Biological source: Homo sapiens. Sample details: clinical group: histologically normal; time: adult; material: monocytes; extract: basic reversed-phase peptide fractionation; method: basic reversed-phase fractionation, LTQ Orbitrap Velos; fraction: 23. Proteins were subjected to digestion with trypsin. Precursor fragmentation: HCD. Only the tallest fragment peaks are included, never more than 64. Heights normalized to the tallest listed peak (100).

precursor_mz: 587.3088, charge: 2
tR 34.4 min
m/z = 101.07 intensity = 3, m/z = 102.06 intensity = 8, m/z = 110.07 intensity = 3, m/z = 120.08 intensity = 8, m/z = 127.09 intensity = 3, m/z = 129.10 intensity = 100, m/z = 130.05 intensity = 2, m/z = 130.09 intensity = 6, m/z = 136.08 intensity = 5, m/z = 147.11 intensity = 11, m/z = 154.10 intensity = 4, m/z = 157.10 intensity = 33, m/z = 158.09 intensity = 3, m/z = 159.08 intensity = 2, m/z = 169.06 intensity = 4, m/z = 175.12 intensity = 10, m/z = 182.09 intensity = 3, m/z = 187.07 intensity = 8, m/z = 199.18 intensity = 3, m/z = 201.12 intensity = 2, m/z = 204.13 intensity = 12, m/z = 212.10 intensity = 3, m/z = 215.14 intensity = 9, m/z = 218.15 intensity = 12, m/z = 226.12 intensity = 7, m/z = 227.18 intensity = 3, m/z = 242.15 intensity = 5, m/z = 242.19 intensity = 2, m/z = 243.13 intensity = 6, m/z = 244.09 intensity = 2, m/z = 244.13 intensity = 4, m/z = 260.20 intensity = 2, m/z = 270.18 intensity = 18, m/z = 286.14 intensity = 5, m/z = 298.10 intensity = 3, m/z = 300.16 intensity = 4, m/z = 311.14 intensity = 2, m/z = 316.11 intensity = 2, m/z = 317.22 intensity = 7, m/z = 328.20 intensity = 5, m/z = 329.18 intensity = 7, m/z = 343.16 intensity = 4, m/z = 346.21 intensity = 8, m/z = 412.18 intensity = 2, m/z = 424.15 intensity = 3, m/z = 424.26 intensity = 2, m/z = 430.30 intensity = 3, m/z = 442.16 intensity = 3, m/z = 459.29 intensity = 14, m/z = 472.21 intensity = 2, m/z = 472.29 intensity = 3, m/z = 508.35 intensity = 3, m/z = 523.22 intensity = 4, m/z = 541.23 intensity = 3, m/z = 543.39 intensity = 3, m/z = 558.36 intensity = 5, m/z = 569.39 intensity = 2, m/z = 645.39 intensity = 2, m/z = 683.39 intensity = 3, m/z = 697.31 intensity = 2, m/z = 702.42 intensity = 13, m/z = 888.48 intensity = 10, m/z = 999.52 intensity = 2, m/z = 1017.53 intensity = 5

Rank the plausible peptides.
[+43.0058]-IEGEGSVLQAK, probability 0.99

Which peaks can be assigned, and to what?
m/z 101.07: imm Q
m/z 102.06: imm E
m/z 129.10: a(1)
m/z 130.09: y(1)-NH3
m/z 147.11: y(1)
m/z 157.10: b(1)
m/z 159.08: int. EG-CO
m/z 169.06: int. EG-H2O
m/z 187.07: int. EG
m/z 201.12: y(2)-NH3
m/z 218.15: y(2)
m/z 226.12: int. GSV-H2O
m/z 242.15: int. LQ
m/z 244.09: int. GEG
m/z 244.13: int. GSV
m/z 286.14: b(2)
m/z 298.10: int. EGE-H2O
m/z 316.11: int. EGE
m/z 328.20: y(3)-H2O
m/z 329.18: y(3)-NH3
m/z 343.16: b(3)
m/z 346.21: y(3)
m/z 459.29: y(4)
m/z 472.21: b(4)
m/z 558.36: y(5)
m/z 645.39: y(6)
m/z 697.31: b(7)-H2O
m/z 702.42: y(7)
m/z 888.48: y(9)
m/z 999.52: y(10)-H2O
m/z 1017.53: y(10)